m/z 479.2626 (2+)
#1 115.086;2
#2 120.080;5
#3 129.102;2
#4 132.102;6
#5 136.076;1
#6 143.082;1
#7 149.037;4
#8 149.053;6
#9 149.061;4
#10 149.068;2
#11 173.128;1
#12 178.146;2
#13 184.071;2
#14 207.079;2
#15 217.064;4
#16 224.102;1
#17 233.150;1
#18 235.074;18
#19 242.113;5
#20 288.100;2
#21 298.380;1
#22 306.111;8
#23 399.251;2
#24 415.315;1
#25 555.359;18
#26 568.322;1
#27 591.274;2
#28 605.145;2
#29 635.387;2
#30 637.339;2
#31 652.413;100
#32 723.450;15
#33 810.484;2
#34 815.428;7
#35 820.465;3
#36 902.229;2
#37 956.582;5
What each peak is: y6 652.413, b2 235.074, y5 555.359, y7 723.450, b3 306.111, y1 132.102, b3-CH4SO 242.113, b2-H2O 217.064, y8 810.484, y6-NH3 635.387, a2 207.079, b3-H2O 288.100
Top hit: M[Oxidation]SAPPVRAL
How sure: high, 99%
Elemental formula: C41H72N12O12S
Calculated monoisotopic mass: 956.5113 Da
Matched intensity: 76%
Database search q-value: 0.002
Protein: Retrotransposon Gag-like protein 9 (RTL9, Q8NET4)
Location: 398-406
Neutral mass: 956.511 Da

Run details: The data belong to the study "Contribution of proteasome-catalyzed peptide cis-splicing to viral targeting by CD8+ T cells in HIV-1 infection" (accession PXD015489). Sample source (organism): Homo sapiens. Recorded for this sample: strain: CD4.221 HLA-C*03:03 transfectant; material: B cell line cells; treatment: HIV-1 NL4-3 infection; extract: HLA class I-bound peptides (W6/32 immunoprecipitation). There was no protease digestion in this experiment. Instrument = Orbitrap Fusion Lumos.